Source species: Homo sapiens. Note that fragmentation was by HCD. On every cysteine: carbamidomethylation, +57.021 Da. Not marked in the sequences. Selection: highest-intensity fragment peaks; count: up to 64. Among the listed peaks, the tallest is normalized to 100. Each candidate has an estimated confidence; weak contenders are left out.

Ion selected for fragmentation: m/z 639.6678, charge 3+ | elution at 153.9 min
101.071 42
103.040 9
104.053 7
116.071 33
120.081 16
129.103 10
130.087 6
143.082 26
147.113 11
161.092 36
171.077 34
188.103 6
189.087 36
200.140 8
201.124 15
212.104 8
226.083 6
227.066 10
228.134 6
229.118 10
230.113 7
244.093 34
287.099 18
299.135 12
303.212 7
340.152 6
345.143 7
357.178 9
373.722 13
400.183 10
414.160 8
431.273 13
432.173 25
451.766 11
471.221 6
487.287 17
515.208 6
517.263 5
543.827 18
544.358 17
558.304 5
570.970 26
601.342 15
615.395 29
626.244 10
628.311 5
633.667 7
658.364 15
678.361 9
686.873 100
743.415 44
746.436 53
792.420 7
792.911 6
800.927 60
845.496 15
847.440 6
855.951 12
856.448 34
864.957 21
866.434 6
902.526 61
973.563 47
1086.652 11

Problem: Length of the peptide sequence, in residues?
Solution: The peptide is 18 residues long.

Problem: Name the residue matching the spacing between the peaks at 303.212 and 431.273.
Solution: Peak-to-peak difference 128.061; matches glutamine (Q), residue mass 128.059.

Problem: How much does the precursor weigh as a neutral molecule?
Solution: Taking the proton mass 1.00728 off the m/z and then multiplying by 3 gives 1915.982 Da.

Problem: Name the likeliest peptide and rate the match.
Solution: STQDLGNDLAGVMALQRK
Confidence: 99%

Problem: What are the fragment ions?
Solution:
y13^2: 686.873
y8: 902.526
y15^2: 800.927
y6: 746.436
y9: 973.563
y14^2: 743.415
imm(Q): 101.071
a2: 161.092
b2: 189.087
QD internal: 244.093
y16-NH3^2: 856.448
b2-H2O: 171.077
y5: 615.395
b4: 432.173
y16^2: 864.957
y10^2: 543.827
GND internal: 287.099
y9^2: 487.287
y4: 544.358
y12^2: 658.364
y7: 845.496
DL-CO internal: 201.124
y11^2: 601.342
y3: 431.273
y6^2: 373.722
y16-H2O^2: 855.951
b3-H2O: 299.135
y10: 1086.652
y8^2: 451.766
y1: 147.113
DL internal: 229.118
DLGN internal: 400.183
y1-H2O: 129.103
QDL internal: 357.178
y13-NH3^2: 678.361
b4-H2O: 414.160
TQ-H2O internal: 212.104
TQ internal: 230.113
y15-NH3^2: 792.420
y2: 303.212
imm(M): 104.053
precursor-H2O^3: 633.667
TQD internal: 345.143
y1-NH3: 130.087
AGV internal: 228.134

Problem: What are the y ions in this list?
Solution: y1, y2, y3, y4, y5, y6, y7, y8, y9, y10, y11, y12, y13, y14, y15 and y16.

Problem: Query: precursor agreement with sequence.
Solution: Compared with the calculated m/z (639.6668), the error amounts to +1.6 ppm.